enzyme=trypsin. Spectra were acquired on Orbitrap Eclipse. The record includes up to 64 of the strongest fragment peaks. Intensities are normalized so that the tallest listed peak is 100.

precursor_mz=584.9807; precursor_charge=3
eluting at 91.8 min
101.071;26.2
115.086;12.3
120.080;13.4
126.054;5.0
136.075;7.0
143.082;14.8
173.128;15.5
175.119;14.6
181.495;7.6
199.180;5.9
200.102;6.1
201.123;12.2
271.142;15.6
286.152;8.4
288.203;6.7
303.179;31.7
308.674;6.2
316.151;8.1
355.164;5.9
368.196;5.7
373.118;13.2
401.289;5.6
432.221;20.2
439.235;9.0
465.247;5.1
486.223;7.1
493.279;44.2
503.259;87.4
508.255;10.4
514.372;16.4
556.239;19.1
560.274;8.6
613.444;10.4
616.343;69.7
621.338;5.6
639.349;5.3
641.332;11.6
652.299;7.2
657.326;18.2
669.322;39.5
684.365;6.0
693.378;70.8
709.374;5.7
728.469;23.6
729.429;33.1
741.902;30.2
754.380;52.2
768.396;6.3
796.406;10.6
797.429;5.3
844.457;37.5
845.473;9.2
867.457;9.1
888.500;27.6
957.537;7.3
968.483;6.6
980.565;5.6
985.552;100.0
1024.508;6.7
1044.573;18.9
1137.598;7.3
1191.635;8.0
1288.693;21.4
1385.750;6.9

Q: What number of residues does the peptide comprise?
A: Its length is 16 residues.

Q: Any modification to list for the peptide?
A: No reportable modification.

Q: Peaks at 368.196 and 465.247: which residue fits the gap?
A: Difference 97.051, in line with proline (P) (residue mass 97.053).

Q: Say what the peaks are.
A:
- y1, 175.119
- y2, 303.179
- y3, 432.221
- y4, 503.259
- y5, 616.343
- y5++, 308.674
- y6, 729.429
- y7, 844.457
- y8, 957.537
- y9, 1044.573
- y10, 1191.635
- y11, 1288.693
- y12, 1385.750
- y12++, 693.378
- y13++, 741.902
- b2, 143.082
- b3, 271.142
- b4, 368.196
- b5, 465.247
- b7, 709.374
- b8, 796.406
- b10, 1024.508
- b11, 1137.598
- y2-NH3, 286.152
- y12-H2O++, 684.365
- y14-NH3++, 797.429
- a2, 115.086
- int(SL-CO), 173.128
- int(AQ), 200.102
- int(SL), 201.123
- int(SLD), 316.151
- int(PPPF), 439.235
- int(PFSLD), 560.274
- int(PPPFSL), 639.349
- int(PPFSLD), 657.326
- immonium Q, 101.071
- immonium F, 120.080

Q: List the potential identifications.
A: AAQPPPFSLDLLAEQR
Confidence: confident, 99%

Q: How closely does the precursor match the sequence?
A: Calculated m/z: 584.9808; error: -0.2 ppm.

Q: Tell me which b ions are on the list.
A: b2, b3, b4, b5, b7, b8, b10 and b11.